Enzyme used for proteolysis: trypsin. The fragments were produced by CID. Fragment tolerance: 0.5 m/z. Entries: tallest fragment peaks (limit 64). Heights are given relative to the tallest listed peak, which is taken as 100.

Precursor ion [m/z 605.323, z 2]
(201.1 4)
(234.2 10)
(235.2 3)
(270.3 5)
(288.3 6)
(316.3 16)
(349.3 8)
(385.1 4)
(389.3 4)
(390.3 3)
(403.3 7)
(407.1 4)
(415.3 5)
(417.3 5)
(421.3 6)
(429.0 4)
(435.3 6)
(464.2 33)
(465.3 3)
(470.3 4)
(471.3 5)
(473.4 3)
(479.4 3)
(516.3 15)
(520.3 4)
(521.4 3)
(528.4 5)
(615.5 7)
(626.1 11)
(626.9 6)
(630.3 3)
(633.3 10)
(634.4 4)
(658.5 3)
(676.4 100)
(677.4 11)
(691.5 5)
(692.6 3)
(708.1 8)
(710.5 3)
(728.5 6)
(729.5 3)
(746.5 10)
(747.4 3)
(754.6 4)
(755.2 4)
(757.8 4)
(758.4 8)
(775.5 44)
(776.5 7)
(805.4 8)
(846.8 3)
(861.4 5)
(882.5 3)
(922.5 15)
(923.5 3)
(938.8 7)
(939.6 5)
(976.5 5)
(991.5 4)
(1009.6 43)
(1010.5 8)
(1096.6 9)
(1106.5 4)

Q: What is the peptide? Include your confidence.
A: LSSFVVLDDSK 99%

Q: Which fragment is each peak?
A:
b2: 201.1
y2: 234.2
b3-H2O: 270.3
b3: 288.3
y3: 349.3
b4-H2O: 417.3
b4: 435.3
y4: 464.2
y4+i: 465.3
b5-H2O: 516.3
b6-H2O: 615.5
b6: 633.3
b6+i: 634.4
y6-H2O: 658.5
y6: 676.4
y6+i: 677.4
b7-H2O: 728.5
b7-H2O+i: 729.5
b7: 746.5
b7+i: 747.4
y7-NH3: 758.4
y7: 775.5
y7+i: 776.5
y8: 922.5
y8+i: 923.5
b9: 976.5
y9-H2O: 991.5
y9: 1009.6
y9+i: 1010.5
y10: 1096.6

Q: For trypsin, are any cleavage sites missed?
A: Zero.

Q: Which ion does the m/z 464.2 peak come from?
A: That's y4 at m/z 464.2, in other words the last 4 residues (DDSK), charge 1+.